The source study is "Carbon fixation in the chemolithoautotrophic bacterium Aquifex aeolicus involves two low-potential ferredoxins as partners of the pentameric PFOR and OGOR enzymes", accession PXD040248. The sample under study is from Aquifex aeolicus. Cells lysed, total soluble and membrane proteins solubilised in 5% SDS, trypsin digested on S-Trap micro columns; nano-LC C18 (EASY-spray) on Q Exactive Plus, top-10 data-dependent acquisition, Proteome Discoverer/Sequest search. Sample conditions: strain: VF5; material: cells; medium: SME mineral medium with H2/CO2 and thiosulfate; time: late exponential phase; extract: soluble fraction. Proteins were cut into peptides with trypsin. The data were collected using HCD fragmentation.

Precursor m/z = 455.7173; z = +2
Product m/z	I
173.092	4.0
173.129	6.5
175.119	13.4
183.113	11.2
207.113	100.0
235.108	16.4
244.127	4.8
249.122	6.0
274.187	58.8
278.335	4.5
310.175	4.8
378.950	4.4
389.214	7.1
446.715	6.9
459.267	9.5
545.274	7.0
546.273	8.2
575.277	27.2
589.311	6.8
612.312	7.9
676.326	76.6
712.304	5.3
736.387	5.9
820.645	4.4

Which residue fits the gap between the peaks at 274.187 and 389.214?
Difference 115.027, in line with aspartate (D) (residue mass 115.027).

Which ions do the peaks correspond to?
y1 +R (175.119); y2 +V (274.187); y3 +D (389.214); y5 +GE (575.277); y6 +T (676.326); b2 +SF (235.108); a2 (207.113); parent-H2O^2 (446.715); internal FT (249.122)

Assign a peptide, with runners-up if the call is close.
SFTGEDVR 0.99

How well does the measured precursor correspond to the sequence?
Using the theoretical m/z of 455.7169, one obtains an error of +0.9 ppm.

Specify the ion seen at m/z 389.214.
The identity of the m/z 389.214 peak is y3: the last 3 residues (DVR), charge 1+.

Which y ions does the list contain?
y1, y2, y3, y5 and y6.

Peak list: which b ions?
b2.